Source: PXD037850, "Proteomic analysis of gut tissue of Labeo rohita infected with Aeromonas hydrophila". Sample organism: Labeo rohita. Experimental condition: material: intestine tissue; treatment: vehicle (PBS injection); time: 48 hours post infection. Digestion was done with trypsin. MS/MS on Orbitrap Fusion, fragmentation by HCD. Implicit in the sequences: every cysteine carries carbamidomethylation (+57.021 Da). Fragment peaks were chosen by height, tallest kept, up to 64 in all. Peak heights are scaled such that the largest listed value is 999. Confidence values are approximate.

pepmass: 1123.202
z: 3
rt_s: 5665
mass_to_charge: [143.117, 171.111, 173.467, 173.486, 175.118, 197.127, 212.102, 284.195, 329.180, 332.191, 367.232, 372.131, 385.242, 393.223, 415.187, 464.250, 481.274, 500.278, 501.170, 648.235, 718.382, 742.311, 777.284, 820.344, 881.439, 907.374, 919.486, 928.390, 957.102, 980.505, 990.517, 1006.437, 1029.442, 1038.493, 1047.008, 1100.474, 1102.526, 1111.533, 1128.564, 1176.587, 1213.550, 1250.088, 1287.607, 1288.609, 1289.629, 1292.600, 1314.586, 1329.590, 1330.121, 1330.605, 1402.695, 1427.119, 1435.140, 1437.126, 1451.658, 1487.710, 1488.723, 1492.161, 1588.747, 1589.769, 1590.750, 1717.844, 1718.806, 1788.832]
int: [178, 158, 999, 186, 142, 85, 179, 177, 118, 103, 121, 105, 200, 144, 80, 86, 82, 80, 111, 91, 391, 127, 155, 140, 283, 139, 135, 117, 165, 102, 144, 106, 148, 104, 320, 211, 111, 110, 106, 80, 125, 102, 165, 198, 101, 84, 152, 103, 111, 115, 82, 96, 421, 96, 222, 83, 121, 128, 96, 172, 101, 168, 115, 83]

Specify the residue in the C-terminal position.
K, lysine.

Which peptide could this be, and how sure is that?
GILTNPNCEFEPNFVAIHTLATWCSYGQK
Probability: 0.99
Next best: none close

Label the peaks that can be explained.
m/z 143.117: a2
m/z 171.111: b2
m/z 284.195: b3
m/z 329.180: internal LTN
m/z 332.191: y3
m/z 367.232: b4-H2O
m/z 372.131: internal PNC
m/z 385.242: b4
m/z 481.274: b5-H2O
m/z 501.170: internal PNCE
m/z 648.235: internal PNCEF
m/z 742.311: y6
m/z 777.284: internal PNCEFE
m/z 928.390: y7
m/z 1029.442: y8
m/z 1038.493: y18-NH3^2
m/z 1047.008: y18^2
m/z 1100.474: y9
m/z 1102.526: y19-H2O^2
m/z 1111.533: y19^2
m/z 1213.550: y10
m/z 1314.586: y11
m/z 1329.590: y22^2
m/z 1435.140: y24^2
m/z 1451.658: y12
m/z 1492.161: y25^2

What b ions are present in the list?
b2, b3 and b4.

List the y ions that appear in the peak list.
y3, y6, y7, y8, y9, y10, y11, y12, y18, y19, y22, y24 and y25.

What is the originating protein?
protein O-GlcNAcase (ROHU_036697, A0A498MT67), residues 1266 to 1294 (not unique: other genes encoding it, 1).